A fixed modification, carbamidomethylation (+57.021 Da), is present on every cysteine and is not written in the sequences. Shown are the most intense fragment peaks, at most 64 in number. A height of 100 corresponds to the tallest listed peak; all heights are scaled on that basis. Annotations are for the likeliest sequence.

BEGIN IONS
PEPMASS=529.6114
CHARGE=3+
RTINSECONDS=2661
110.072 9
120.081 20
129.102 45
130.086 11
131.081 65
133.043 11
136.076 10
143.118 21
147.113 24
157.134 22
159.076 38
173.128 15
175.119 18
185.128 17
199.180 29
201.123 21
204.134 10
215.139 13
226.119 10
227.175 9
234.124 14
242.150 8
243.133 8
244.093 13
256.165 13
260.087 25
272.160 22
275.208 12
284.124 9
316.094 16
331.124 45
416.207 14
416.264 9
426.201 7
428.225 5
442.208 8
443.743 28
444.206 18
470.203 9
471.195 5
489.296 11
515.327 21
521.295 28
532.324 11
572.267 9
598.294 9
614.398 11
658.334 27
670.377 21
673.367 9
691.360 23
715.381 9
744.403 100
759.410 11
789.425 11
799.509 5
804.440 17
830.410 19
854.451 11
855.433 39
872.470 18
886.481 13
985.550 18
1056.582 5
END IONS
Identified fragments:
y1 147.113
y2 275.208
y4 532.324
y6 744.403
y7 872.470
y8 985.550
y9 1056.582
y12++ 658.334
b2 159.076
b3 272.160
y1-H2O 129.102
y1-NH3 130.086
y7-H2O 854.451
y7-NH3 855.433
y7-NH3++ 428.225
a2 131.081
internal GDA 244.093
internal SGD 260.087
internal PDA 284.124
internal SGDA 331.124
internal PDAW 470.203
internal PDAWK 598.294
First choice: SAISGDAIQPDAWKK (secure, 99%)
PTMs: none | Cleavages seen: 9 of 14 | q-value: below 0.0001 | Observed mass: 1585.812 Da

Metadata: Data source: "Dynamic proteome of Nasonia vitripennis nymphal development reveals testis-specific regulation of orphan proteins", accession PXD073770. The sample was prepared from Nasonia vitripennis. The proteins were cleaved with trypsin. These spectra were measured on Q Exactive HF.